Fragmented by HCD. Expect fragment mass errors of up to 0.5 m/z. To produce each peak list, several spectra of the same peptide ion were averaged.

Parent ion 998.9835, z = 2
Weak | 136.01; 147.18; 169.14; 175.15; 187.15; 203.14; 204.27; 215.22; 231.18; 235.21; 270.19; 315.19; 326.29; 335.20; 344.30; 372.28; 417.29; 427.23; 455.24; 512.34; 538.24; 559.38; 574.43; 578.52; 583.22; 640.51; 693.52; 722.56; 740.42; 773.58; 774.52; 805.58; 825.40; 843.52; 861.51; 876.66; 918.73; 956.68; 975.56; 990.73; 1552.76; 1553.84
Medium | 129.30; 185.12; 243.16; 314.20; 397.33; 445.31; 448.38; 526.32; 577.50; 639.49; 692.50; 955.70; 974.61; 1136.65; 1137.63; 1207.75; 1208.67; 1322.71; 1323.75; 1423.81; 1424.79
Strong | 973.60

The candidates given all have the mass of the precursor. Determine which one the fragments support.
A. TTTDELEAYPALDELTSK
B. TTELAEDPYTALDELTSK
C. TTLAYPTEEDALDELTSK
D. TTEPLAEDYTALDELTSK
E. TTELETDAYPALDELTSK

Selected: E, TTELETDAYPALDELTSK. Matched b and y ions by option: 12 for A, 10 for B, 8 for C, 8 for D and 17 for E.

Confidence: confident
Peak labels: y1 147.18, y3 335.20, y4 448.38, y5 577.50, y6 692.50, y7 805.58, y8 876.66, y9 973.60, y10 1136.65, y11 1207.75, y12 1322.71, y13 1423.81, y14 1552.76, b2 203.14, b4 445.31, b5 574.43, b8 861.51, y1-H2O 129.30, y5-H2O 559.38, y9-H2O 955.70, b2-H2O 185.12, b3-H2O 314.20, b4-H2O 427.23, b8-H2O 843.52, a2 175.15, a4 417.29, imm Y 136.01, y5 iso1 578.52, y9 iso1 974.61, y10 iso1 1137.63, y11 iso1 1208.67, y12 iso1 1323.75, y13 iso1 1424.79, y14 iso1 1553.84